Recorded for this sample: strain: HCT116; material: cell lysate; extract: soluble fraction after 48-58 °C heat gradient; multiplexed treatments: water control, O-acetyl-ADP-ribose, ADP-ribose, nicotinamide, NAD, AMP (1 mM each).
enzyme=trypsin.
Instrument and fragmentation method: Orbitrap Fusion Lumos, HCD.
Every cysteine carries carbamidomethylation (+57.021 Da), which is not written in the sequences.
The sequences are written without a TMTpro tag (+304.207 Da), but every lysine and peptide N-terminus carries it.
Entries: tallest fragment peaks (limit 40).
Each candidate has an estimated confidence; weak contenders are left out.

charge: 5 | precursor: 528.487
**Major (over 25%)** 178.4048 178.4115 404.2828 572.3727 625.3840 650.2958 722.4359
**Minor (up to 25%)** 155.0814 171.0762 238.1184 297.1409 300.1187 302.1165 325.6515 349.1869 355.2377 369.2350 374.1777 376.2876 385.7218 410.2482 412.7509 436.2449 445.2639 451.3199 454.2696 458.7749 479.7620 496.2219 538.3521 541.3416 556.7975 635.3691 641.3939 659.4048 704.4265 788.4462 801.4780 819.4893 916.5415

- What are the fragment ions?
  b1 (404.28) | b3 (572.37) | y4 (722.44) | y3 (625.38) | b4 (659.40) | y2 (538.35) | y1 (451.32) | b5 (788.45) | internal PGPP (349.19) | y5 (819.49) | y4-H2O (704.43) | b4-H2O (641.39) | y5^2 (410.25) | y6^2 (458.77) | y5-H2O (801.48) | internal PPPM(+15.99)G (496.22) | internal PG (155.08) | internal PM(+15.99)G (302.12) | a1 (376.29) | y6 (916.54)

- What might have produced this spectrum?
  VPASETSPGPPPM(+15.99)GPPPPSSK
Estimated confidence: 99%
Next best: none

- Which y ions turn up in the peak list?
  y1, y2, y3, y4, y5 and y6.

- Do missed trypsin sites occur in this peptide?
  The peptide contains none.

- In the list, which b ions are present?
  b1, b3, b4 and b5.

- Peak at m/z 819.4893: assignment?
  Ion y5 is the peak at m/z 819.4893: the last 5 residues (PPSSK), charge 1+.